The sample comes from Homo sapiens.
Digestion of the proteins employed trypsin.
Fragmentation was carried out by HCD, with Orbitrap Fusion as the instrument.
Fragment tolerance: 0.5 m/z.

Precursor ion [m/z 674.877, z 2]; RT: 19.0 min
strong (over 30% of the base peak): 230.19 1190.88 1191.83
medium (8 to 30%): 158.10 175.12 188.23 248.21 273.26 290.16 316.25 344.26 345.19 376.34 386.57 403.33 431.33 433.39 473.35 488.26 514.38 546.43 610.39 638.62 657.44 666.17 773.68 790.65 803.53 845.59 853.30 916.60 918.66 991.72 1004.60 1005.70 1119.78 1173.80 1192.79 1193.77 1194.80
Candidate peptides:
1. [TMT6plex]-NSGADEIGK[TMT6plex] | very strong
Modified residues: a TMT 6/10/11-plex tag on the N-terminus and a TMT 6/10/11-plex tag on K9; Explained intensity: 32%; From protein: DAZ-associated protein 1 (DAZAP1, Q96EP5); Neutral mass: 1347.739 Da; Order not shown by the fragments: D5-E6
Fragment assignments:
316.25	a1
344.26	b1
376.34	y1
403.33	a2
431.33	b2
433.39	y2
488.26	b3
546.43	y3
657.44	b5-NH3 or y4-H2O
666.17	parent-H2O 2+
790.65	y5
803.53	b6
916.60	b7
918.66	y7